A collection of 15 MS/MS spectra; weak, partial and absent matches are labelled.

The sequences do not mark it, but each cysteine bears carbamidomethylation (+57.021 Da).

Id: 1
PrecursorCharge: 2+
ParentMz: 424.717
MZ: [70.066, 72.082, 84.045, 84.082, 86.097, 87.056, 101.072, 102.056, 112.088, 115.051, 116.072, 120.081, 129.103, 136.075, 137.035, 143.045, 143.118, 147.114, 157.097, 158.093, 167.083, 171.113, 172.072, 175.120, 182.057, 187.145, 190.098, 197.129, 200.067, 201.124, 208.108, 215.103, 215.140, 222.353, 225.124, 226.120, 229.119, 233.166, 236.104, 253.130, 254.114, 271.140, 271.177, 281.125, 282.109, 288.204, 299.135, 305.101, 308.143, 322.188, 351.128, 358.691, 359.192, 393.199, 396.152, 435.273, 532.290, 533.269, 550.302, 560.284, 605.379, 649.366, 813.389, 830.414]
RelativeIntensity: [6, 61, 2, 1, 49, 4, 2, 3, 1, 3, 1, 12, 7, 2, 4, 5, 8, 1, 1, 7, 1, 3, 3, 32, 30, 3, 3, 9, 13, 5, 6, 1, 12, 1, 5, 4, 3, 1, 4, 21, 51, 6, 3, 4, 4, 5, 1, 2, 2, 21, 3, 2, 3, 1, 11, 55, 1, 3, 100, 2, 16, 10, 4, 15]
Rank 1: [Formyl]-NGVDIFR
Confidence: fair, 80%
Alternative assignments: anything else [speculative, 20%]
Precursor neutral mass: 847.419 Da
What each peak is: immonium V = 72.082, immonium L/I = 86.097, immonium N = 87.056, immonium R-NH3 = 112.088, a1 = 115.051, immonium F = 120.081, GV-CO internal = 129.103, b1 = 143.045, GV internal = 157.097, y1-NH3 = 158.093, a2 = 172.072, y1 = 175.120, b2-H2O = 182.057, b2 = 200.067, DI-CO internal = 201.124, VD internal = 215.103, DI internal = 229.119, a3 = 271.140, b3-H2O = 281.125, b3-NH3 = 282.109, b3 = 299.135, y2 = 322.188, b4-H2O = 396.152, y3 = 435.273, y4-H2O = 532.290, y4-NH3 = 533.269, y4 = 550.302, y5 = 649.366

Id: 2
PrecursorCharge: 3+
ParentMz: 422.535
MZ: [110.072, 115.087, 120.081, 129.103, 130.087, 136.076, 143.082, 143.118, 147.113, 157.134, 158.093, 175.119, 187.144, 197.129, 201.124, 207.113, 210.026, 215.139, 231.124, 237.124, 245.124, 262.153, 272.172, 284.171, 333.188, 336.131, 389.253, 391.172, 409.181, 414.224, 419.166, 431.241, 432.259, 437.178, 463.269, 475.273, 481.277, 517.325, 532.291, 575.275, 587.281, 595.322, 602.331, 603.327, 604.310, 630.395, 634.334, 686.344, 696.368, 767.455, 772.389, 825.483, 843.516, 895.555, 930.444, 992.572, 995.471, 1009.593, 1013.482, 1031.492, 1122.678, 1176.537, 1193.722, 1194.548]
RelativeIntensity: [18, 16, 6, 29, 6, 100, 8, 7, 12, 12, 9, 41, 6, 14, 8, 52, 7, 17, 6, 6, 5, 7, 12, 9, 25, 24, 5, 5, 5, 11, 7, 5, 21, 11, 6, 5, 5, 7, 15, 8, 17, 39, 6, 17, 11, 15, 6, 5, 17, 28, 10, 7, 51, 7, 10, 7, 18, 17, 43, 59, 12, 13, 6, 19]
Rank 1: AYTD[Dehydrated]HTYVASR
Confidence: good, 85%
Alternative assignments: anything else [speculative, 15%]
Formula: C56H80N16O18
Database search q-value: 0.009
Precursor neutral mass: 1264.583 Da
What each peak is: immonium H = 110.072, immonium Y = 136.076, y1-NH3 = 158.093, y1 = 175.119, a2 = 207.113, y2-NH3 = 245.124, y2 = 262.153, y3 = 333.188, TD[Dehydrated]H internal = 336.131, y4 = 432.259, TD[Dehydrated]HT internal = 437.178, y5 = 595.322, y6 = 696.368, y8 = 930.444, y9-H2O = 1013.482, y9 = 1031.492, y10-H2O = 1176.537, y10 = 1194.548

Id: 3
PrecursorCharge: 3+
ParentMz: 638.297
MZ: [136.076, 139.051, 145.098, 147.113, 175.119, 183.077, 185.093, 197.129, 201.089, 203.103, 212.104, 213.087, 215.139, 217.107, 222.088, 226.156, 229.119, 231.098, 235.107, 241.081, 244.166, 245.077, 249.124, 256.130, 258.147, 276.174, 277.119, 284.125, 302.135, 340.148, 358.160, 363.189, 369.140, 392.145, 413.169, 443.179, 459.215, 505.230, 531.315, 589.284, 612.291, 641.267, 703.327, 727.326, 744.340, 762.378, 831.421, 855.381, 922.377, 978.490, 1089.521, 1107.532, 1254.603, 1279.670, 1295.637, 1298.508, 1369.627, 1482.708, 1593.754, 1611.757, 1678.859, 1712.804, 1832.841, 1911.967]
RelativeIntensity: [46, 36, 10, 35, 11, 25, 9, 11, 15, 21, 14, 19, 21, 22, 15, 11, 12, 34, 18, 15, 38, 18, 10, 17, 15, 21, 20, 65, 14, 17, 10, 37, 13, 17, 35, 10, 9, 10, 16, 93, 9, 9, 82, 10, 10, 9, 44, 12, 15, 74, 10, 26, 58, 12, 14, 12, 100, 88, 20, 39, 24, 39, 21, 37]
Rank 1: [Formyl]-TATEIDFEFKNPESEK
Confidence: fair, 70%
Alternative assignments: T[Formyl]ATEIDFEFKNPESEK [speculative, 15%]; anything else [speculative, 15%]
Precursor neutral mass: 1911.869 Da
What each peak is under the best match: y1 = 147.113, b2-H2O = 183.077, b2 = 201.089, TE-CO internal = 203.103, NP internal = 212.104, TE-H2O internal = 213.087, ID internal = 229.119, TE internal = 231.098, FE-CO internal = 249.124, y2-H2O = 258.147, FK internal = 276.174, FE internal = 277.119, b3-H2O = 284.125, b3 = 302.135, EID-H2O internal = 340.148, EID internal = 358.160, y3 = 363.189, DFE internal = 392.145, b4-H2O = 413.169, PESE internal = 443.179, EIDF internal = 505.230, y5 = 589.284, y6 = 703.327, y7 = 831.421, y8 = 978.490, y9-H2O = 1089.521, y9 = 1107.532, y10 = 1254.603, y11 = 1369.627, y12 = 1482.708, y13-H2O = 1593.754, y13 = 1611.757, y14 = 1712.804

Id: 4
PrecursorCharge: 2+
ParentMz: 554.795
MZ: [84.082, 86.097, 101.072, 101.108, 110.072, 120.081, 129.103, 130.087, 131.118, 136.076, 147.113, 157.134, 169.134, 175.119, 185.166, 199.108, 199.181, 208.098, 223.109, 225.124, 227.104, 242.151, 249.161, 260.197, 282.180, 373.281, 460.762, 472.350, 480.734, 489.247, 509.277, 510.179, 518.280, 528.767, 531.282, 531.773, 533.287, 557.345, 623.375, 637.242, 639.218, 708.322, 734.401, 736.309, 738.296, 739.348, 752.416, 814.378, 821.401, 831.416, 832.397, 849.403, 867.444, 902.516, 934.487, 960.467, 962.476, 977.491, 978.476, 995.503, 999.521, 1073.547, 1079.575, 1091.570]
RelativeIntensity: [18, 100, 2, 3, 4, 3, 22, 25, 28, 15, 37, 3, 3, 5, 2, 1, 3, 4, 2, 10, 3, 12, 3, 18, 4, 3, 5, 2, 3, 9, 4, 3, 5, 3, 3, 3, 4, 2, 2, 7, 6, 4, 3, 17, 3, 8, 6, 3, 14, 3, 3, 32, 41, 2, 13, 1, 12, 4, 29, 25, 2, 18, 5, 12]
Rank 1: LQDEEVILK and a sodium ion in place of a proton (+21.982 Da), position not fixed by the fragments
Confidence: good, 90%
Precursor neutral mass: 1107.575 Da
What each peak is: immonium K-NH3 = 84.082, immonium L/I = 86.097, immonium Q = 101.072, immonium K = 101.108, y1-H2O = 129.103, y1-NH3 = 130.087, y1 = 147.113, b2-NH3 = 225.124, b2 = 242.151, y2 = 260.197, y3 = 373.281, y4 = 472.350, y8-H2O++ = 489.247, y5 = 623.375, b5 = 637.242, a6 = 708.322, y6-H2O = 734.401, b6 = 736.309, y6 = 752.416, a7 = 821.401, b7 = 849.403, y7 = 867.444, a8 = 934.487, b8 = 962.476, y8-H2O = 977.491, y8-NH3 = 978.476, y8 = 995.503

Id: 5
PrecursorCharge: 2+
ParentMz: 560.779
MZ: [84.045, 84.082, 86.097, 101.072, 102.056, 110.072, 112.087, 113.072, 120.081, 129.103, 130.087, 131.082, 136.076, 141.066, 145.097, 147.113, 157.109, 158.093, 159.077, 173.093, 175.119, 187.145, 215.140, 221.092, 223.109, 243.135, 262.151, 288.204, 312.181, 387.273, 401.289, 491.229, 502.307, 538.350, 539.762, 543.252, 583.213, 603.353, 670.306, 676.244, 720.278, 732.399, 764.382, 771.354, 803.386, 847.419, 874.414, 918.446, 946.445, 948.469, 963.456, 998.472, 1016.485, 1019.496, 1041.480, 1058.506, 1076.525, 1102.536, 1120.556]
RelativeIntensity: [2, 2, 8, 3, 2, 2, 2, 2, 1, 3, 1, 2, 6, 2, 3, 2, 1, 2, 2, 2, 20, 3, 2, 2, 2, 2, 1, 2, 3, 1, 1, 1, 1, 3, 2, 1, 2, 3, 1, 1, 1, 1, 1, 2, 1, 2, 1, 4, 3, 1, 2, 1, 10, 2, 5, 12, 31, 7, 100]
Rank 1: TAQMEHILR with a sodium ion in place of a proton (+21.982 Da) (unlocalised)
Confidence: good, 90%
Precursor neutral mass: 1119.543 Da
What each peak is: immonium Q-NH3 = 84.045, immonium L/I = 86.097, immonium Q = 101.072, immonium H = 110.072, immonium R-NH3 = 112.087, a2 = 145.097, y1-H2O = 157.109, y1-NH3 = 158.093, b2 = 173.093, y1 = 175.119, y2 = 288.204, y3 = 401.289, y4 = 538.350, b5 = 583.213, b6 = 720.278, y6-NH3 = 803.386, a8 = 918.446, b8 = 946.445, y7 = 948.469, prec = 1120.556

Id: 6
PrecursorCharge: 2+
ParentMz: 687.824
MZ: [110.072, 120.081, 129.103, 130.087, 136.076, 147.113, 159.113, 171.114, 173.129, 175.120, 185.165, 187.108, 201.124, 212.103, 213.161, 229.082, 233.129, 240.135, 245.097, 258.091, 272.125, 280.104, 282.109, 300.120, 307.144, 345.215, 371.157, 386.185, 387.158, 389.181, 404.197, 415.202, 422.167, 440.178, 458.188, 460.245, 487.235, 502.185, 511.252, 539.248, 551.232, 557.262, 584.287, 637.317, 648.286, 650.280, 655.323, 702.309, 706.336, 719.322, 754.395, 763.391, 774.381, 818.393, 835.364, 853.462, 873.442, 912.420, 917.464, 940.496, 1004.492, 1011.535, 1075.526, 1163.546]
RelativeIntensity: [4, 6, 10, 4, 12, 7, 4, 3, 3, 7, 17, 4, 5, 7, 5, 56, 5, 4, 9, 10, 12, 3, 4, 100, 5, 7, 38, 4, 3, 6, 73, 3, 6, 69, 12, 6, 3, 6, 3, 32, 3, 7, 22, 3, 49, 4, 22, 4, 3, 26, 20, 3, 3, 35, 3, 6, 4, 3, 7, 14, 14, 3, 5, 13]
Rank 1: [Formyl]-EAAASVVAPM[Oxidation]PCK
Confidence: good, 90%
Formula: C57H95N15O20S2
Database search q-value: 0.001
Precursor neutral mass: 1373.633 Da
What each peak is: y1-H2O = 129.103, y1-NH3 = 130.087, y1 = 147.113, SV-CO internal = 159.113, VA internal = 171.114, SV internal = 187.108, b2 = 229.082, PM[Oxidation] internal = 245.097, PC internal = 258.091, a3 = 272.125, b3-H2O = 282.109, b3 = 300.120, y2 = 307.144, b4 = 371.157, y3-H2O = 386.185, y3 = 404.197, VAPM[Oxidation] internal = 415.202, b5-H2O = 440.178, b5 = 458.188, y4-CH4SO = 487.235, b6-H2O = 539.248, y4 = 551.232, b6 = 557.262, y5-CH4SO = 584.287, y5 = 648.286, y6-CH4SO = 655.323, y6 = 719.322, y7-CH4SO = 754.395, y7 = 818.393, y8-CH4SO = 853.462, y8 = 917.464, y9-CH4SO = 940.496, y9 = 1004.492, y10-CH4SO = 1011.535, y10 = 1075.526

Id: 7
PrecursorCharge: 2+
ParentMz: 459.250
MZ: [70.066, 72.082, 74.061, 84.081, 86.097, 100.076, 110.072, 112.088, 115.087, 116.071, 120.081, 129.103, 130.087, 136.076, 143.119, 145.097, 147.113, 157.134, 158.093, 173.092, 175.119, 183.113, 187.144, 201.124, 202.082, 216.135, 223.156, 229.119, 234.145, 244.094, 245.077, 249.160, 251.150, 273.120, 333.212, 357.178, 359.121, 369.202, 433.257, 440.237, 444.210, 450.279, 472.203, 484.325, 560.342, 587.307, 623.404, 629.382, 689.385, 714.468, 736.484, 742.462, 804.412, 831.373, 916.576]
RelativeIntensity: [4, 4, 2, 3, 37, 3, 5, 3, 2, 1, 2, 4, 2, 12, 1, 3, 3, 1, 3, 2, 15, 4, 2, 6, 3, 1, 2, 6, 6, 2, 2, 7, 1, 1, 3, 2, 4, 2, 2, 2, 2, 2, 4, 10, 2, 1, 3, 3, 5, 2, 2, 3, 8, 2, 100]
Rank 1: LDENLVSK
Confidence: firm, 99%
Formula: C39H68N10O15
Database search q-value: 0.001
Precursor neutral mass: 916.485 Da
What each peak is: immonium V = 72.082, immonium K-NH3 = 84.081, immonium L/I = 86.097, y1-H2O = 129.103, y1-NH3 = 130.087, y1 = 147.113, a2 = 201.124, y2-H2O = 216.135, b2 = 229.119, y2 = 234.145, y3 = 333.212, ENL internal = 357.178, DEN internal = 359.121, a4 = 444.210, b4 = 472.203, y5 = 560.342, y6 = 689.385, y7 = 804.412

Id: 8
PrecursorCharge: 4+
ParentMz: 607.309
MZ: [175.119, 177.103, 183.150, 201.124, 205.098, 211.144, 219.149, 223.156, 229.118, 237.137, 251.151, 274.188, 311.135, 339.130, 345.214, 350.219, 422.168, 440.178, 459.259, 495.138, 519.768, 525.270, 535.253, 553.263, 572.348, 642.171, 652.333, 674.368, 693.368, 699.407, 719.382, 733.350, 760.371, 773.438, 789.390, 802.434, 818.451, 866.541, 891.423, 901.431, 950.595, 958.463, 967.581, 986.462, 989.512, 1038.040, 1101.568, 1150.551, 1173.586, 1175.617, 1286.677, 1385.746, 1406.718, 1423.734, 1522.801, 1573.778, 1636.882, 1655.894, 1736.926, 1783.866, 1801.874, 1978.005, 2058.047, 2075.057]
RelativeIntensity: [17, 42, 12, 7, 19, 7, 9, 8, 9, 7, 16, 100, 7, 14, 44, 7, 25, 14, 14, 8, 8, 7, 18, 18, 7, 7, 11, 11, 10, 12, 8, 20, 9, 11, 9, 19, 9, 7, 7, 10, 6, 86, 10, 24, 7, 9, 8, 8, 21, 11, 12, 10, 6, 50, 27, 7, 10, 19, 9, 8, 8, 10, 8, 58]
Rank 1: GFFPD[Dehydrated]SGTLVHLSKPQTNEDVR
Confidence: fair, 70%
Alternative assignments: GFFPDS[Dehydrated]GTLVHLSKPQTNEDVR [speculative, 10%]; GFFPDSGT[Dehydrated]LVHLSKPQTNEDVR [speculative, 5%]; anything else [speculative, 15%]
Precursor neutral mass: 2425.207 Da
What each peak is under the best match: y1 = 175.119, a2 = 177.103, LS internal = 201.124, b2 = 205.098, HL-CO internal = 223.156, VH internal = 237.137, HL internal = 251.151, y2 = 274.188, PD[Dehydrated]SG internal = 339.130, LVH internal = 350.219, PD[Dehydrated]SGT internal = 440.178, PD[Dehydrated]SGTL internal = 553.263, y6 = 733.350, y14++ = 818.451, y8 = 958.463, y18++ = 989.512, y19++ = 1038.040, y10 = 1173.586, y11 = 1286.677, y12-NH3 = 1406.718, y12 = 1423.734, y13 = 1522.801, y15 = 1736.926, y18 = 1978.005, y19-NH3 = 2058.047, y19 = 2075.057

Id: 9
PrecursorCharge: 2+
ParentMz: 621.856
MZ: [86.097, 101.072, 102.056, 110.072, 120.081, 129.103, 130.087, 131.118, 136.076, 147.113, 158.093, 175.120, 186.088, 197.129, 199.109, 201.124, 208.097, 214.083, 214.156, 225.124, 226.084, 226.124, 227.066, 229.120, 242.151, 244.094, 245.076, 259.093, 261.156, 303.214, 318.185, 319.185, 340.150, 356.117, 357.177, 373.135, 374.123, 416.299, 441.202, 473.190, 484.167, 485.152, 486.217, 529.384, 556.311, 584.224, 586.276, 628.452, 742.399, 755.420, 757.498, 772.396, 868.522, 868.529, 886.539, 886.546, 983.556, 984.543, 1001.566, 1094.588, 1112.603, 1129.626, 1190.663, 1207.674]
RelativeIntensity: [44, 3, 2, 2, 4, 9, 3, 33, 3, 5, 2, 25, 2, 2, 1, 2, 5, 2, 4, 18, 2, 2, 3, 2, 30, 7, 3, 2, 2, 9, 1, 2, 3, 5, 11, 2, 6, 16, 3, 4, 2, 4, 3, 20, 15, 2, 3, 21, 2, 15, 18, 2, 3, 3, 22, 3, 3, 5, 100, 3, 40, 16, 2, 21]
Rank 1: QDEEVILKLR
Confidence: firm, 98%
Formula: C54H95N15O18
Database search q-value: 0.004
Precursor neutral mass: 1241.697 Da
What each peak is: immonium L/I = 86.097, a1 = 101.072, immonium E = 102.056, y1-NH3 = 158.093, y1 = 175.120, b2-H2O = 226.084, b2-NH3 = 227.066, b2 = 244.094, b3 = 373.135, DEE internal = 374.123, y3 = 416.299, DEEV internal = 473.190, b4-H2O = 484.167, b4-NH3 = 485.152, y4 = 529.384, b5-NH3 = 584.224

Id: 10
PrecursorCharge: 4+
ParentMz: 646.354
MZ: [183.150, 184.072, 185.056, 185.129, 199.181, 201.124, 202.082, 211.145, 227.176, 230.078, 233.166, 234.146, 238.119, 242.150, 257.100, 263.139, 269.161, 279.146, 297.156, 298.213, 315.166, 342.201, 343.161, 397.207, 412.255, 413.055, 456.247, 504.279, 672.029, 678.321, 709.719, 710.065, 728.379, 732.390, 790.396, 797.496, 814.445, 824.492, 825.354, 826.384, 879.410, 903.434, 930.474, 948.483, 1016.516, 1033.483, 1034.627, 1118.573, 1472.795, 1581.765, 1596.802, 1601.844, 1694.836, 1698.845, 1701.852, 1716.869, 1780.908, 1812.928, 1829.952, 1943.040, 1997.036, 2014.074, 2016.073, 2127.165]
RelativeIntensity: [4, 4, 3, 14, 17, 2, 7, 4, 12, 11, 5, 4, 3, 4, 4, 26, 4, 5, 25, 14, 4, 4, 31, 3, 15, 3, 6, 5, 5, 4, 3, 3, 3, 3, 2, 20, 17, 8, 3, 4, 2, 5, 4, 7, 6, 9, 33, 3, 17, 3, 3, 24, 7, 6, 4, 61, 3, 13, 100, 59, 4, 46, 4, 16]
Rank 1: no reliable match
Precursor neutral mass: 2581.387 Da

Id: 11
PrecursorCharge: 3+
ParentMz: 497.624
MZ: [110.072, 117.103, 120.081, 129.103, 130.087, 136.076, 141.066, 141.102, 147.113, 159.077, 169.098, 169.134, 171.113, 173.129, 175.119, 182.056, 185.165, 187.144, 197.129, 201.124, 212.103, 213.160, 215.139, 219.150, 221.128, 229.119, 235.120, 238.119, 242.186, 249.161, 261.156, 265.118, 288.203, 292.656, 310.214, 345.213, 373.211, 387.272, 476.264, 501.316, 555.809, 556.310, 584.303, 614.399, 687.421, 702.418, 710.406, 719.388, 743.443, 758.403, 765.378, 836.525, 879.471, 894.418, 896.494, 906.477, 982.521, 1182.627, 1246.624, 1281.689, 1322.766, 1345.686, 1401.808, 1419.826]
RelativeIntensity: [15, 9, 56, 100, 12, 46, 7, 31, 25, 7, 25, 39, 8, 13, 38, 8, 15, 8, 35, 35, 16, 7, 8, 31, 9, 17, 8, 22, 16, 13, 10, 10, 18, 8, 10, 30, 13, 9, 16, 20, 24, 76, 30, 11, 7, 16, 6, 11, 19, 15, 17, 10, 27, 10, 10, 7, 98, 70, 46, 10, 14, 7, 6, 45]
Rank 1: APVIKPS[Formyl]TLPNPTK
Confidence: tentative, 40%
Alternative assignments: APVIKPST[Formyl]LPNPTK [speculative, 25%]; APVIKPSTLPNPT[Formyl]K [speculative, 20%]; anything else [speculative, 15%]
Precursor neutral mass: 1489.850 Da
What each peak is under the best match: y1-H2O = 129.103, y1-NH3 = 130.087, a2 = 141.102, y1 = 147.113, b2 = 169.098, y4-H2O++ = 221.128, PVI internal = 310.214, y3 = 345.213, y10++ = 555.809, y5 = 556.310, y13++ = 710.406, y9 = 982.521, y12 = 1322.766, y13-H2O = 1401.808, y13 = 1419.826

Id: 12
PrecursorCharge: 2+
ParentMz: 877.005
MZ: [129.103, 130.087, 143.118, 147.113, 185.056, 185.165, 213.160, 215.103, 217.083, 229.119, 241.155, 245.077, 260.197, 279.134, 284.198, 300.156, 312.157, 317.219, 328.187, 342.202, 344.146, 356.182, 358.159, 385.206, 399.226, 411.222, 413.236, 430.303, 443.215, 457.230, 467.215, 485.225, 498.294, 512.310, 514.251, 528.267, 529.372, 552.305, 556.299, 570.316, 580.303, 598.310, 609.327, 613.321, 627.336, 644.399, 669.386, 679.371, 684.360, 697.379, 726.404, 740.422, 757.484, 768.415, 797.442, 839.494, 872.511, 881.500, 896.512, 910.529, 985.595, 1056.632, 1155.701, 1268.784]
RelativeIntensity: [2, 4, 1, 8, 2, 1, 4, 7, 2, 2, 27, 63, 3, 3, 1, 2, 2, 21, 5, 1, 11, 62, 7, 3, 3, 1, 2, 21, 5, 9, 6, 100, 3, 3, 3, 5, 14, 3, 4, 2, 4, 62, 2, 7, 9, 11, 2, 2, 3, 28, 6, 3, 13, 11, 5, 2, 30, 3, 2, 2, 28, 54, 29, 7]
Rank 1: [Formyl]-LVDELVALDIDVLGIK
Confidence: good, 90%
Formula: C80H137N17O26
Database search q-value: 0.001
Precursor neutral mass: 1751.995 Da
What each peak is: y1-H2O = 129.103, y1-NH3 = 130.087, y1 = 147.113, a2 = 213.160, VD internal = 215.103, DE-CO internal = 217.083, LD internal = 229.119, b2 = 241.155, DE internal = 245.077, y2 = 260.197, LVA internal = 284.198, ALD internal = 300.156, y3 = 317.219, a3 = 328.187, ELV internal = 342.202, VDE internal = 344.146, b3 = 356.182, DEL internal = 358.159, DVLG internal = 385.206, VALD internal = 399.226, y4 = 430.303, DIDV internal = 443.215, a4 = 457.230, b4-H2O = 467.215, b4 = 485.225, y5 = 529.372, a5 = 570.316, b5-H2O = 580.303, b5 = 598.310, y6 = 644.399, a6 = 669.386, b6-H2O = 679.371, b6 = 697.379, a7 = 740.422, y7 = 757.484, b7 = 768.415, y8 = 872.511, b8 = 881.500, y9 = 985.595, y10 = 1056.632, y11 = 1155.701, y12 = 1268.784

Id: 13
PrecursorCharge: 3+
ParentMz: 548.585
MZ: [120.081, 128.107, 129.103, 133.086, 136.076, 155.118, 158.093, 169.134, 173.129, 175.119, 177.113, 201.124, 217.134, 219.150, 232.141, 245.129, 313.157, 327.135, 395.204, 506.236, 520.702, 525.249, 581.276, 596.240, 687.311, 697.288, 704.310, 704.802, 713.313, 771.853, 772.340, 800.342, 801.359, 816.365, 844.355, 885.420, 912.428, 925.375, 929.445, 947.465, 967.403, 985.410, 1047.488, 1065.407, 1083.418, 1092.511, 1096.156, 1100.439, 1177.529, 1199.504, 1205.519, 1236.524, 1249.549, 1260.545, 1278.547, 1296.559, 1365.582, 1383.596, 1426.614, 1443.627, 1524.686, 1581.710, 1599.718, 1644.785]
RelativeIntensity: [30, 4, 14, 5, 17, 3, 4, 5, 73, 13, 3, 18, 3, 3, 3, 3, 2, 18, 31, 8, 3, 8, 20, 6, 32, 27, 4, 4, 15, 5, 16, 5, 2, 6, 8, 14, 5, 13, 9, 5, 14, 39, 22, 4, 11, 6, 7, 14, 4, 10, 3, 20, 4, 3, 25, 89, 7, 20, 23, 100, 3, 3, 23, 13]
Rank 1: TVFPVDFIYEGYR, carrying a calcium ion in place of two protons (+37.947 Da) at an undetermined site
Confidence: good, 90%
Precursor neutral mass: 1642.733 Da
What each peak is: immonium F = 120.081, immonium Y = 136.076, y1-NH3 = 158.093, a2 = 173.129, y1 = 175.119, b2 = 201.124, FP-CO internal = 217.134, FP internal = 245.129, y3 = 395.204, y4-H2O = 506.236, y5 = 687.311, b6 = 697.288, y11-H2O++ = 713.313, y12++ = 771.853, a7 = 816.365, b7 = 844.355, y7-H2O = 929.445, y7 = 947.465, y8-NH3 = 1083.418, y8 = 1100.439, y9 = 1199.504, b10 = 1249.549, y10-H2O = 1278.547, y10 = 1296.559, y11-NH3 = 1426.614, y11 = 1443.627, y12-H2O = 1524.686

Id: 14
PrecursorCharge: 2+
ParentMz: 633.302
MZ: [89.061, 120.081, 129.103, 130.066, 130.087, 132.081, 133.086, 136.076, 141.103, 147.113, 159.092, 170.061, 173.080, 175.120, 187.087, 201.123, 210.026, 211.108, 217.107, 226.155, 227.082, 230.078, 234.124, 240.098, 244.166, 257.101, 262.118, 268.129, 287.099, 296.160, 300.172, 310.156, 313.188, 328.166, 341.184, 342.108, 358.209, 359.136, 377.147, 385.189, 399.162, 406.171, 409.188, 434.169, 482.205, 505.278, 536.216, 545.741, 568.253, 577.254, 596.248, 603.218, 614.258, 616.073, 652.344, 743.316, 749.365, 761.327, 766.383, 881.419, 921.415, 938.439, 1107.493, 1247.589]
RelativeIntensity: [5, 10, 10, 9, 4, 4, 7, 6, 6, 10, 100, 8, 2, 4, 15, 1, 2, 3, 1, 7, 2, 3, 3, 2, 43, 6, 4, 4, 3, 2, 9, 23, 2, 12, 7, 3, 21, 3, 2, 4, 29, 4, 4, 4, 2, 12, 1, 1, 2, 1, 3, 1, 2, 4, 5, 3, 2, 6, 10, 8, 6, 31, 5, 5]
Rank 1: [Formyl]-LWGDNFFNPK
Confidence: good, 85%
Alternative assignments: anything else [speculative, 15%]
Formula: C61H80N14O16
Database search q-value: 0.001
Precursor neutral mass: 1264.589 Da
What each peak is: immonium F = 120.081, y1-H2O = 129.103, y1-NH3 = 130.087, y1 = 147.113, immonium W = 159.092, y2-H2O = 226.155, DN internal = 230.078, NF-CO internal = 234.124, y2 = 244.166, NF internal = 262.118, GDN internal = 287.099, a2 = 300.172, b2-H2O = 310.156, b2 = 328.166, y3-NH3 = 341.184, y3 = 358.209, WGD internal = 359.136, DNF internal = 377.147, b3 = 385.189, NFF internal = 409.188, GDNF internal = 434.169, b4-H2O = 482.205, y4 = 505.278, b5-H2O = 596.248, b5 = 614.258, y5 = 652.344, b6-H2O = 743.316, y6-NH3 = 749.365, b6 = 761.327, y6 = 766.383, y7 = 881.419, y8-NH3 = 921.415, y8 = 938.439, y9-NH3 = 1107.493

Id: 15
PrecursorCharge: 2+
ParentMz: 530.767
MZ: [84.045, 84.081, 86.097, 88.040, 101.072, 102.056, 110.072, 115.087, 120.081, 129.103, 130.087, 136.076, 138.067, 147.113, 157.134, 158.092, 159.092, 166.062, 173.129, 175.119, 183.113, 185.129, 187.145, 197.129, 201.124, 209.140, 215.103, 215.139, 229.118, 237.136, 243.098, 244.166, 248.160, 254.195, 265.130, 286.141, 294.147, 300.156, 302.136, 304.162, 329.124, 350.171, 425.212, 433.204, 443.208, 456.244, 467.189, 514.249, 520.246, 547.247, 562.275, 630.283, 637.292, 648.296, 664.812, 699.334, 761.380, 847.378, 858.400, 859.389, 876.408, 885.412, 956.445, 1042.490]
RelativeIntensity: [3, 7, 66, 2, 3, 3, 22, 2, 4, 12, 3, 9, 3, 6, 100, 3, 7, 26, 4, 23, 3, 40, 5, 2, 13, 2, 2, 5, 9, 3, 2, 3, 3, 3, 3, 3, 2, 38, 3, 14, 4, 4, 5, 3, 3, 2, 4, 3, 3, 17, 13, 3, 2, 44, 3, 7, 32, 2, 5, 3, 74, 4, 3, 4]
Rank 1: ALDLTNEER
Confidence: firm, 99%
Formula: C43H73N13O18
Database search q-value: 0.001
Precursor neutral mass: 1059.519 Da
What each peak is: immonium E-H2O = 84.045, immonium L/I = 86.097, immonium D = 88.040, immonium E = 102.056, a2 = 157.134, y1-NH3 = 158.092, y1 = 175.119, b2 = 185.129, LT-CO internal = 187.145, LT-H2O internal = 197.129, LD-CO internal = 201.124, LT internal = 215.139, LD internal = 229.118, b3 = 300.156, y2 = 304.162, y3 = 433.204, y4 = 547.247, y5-H2O = 630.283, y5 = 648.296, y6 = 761.380, y7-H2O = 858.400, y7-NH3 = 859.389, y7 = 876.408

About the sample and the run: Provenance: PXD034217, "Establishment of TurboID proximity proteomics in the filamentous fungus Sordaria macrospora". Organism(s): Sordaria macrospora. Conditions of this sample: material: mycelium; medium: Sordaria Westergaard's medium with 50 nM biotin and 40 mg/L arginine; time: 4 days growth; treatment: biotin boost 10 µM, 30 min; extract: biotin affinity purification (Strep-Tactin). The proteins had been digested by trypsin. Instrument | Q Exactive HF. The peak lists were processed by MaxQuant, which moves fragments of known charge to their 1+ m/z.